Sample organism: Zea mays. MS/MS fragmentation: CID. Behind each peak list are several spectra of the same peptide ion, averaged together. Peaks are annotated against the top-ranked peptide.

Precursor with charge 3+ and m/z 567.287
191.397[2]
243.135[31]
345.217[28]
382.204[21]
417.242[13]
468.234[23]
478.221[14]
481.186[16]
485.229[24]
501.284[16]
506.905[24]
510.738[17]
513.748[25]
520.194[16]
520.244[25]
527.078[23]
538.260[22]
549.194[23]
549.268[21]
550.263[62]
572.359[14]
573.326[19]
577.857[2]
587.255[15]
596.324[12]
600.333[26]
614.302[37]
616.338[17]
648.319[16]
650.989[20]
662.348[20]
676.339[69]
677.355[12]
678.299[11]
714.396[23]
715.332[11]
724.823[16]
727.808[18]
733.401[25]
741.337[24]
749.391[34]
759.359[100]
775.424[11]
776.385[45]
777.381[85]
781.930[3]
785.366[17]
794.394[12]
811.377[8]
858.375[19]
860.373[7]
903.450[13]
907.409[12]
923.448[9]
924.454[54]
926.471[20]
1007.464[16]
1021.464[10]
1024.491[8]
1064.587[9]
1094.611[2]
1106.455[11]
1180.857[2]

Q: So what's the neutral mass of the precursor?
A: Applying (m/z − 1.00728) × 3 yields 1698.839 Da.

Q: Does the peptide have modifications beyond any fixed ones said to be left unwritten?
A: Yes, it carries carbamidomethylation on C10.

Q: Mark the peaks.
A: 417.242 y3; 676.339 y5; 777.381 y6; 924.454 y7; 478.221 b4; 549.268 b5; 662.348 b6; 776.385 b7; 923.448 b8; 1024.491 b9; 907.409 y7-NH3; 1021.464 y8-NH3; 510.738 y8-H2O²⁺; 759.359 b7-NH3; 1007.464 b9-NH3

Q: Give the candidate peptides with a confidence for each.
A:
1) KYDAALNFTC[Carbamidomethyl]VELR | 0.99

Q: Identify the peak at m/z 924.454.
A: That peak, m/z 924.454, is y7: the last 7 residues (FTCVELR), charge 1+.

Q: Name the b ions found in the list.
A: b4, b5, b6, b7, b8 and b9.

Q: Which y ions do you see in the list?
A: y3, y5, y6 and y7.